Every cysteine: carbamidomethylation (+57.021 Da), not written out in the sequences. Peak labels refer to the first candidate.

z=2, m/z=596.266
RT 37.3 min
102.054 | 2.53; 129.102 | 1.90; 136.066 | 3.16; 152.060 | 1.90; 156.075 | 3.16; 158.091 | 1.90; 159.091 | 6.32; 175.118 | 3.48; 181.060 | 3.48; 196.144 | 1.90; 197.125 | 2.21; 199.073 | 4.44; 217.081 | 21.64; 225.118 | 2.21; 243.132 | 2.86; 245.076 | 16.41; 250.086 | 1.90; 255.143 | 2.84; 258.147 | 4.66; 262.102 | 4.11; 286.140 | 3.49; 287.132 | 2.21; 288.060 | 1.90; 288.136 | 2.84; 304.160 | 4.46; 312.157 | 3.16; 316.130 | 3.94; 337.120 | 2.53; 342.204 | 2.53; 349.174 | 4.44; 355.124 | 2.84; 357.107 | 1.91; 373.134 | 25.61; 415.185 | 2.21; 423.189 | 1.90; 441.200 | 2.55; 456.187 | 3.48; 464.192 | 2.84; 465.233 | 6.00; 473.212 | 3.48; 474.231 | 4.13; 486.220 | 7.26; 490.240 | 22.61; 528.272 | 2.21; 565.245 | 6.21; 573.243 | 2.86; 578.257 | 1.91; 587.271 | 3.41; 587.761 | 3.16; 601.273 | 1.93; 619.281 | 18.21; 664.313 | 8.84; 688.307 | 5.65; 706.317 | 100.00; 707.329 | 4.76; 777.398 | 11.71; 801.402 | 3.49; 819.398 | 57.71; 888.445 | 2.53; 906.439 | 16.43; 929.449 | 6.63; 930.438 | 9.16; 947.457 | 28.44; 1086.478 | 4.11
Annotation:
175.118,y1
304.160,y2
490.240,y3
619.281,y4
706.317,y5
819.398,y6
947.457,y7
474.231,y7^2+
245.076,b2
373.134,b3
486.220,b4
573.243,b5
158.091,y1-NH3
287.132,y2-NH3
473.212,y3-NH3
601.273,y4-H2O
688.307,y5-H2O
929.449,y7-H2O
930.438,y7-NH3
465.233,y7-H2O^2+
355.124,b3-H2O
217.081,a2
316.130,internal-EW
102.054,imm E
159.091,imm W
Proposed sequence: DEQLSEWER - confident, 99%
Molecular formula: C50H74N14O20; Matched intensity: 72%; Bonds covered: 7 of 8

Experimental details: Taxonomy: Arabidopsis thaliana. Enzyme: trypsin. Mass spectrometer: TripleTOF 5600.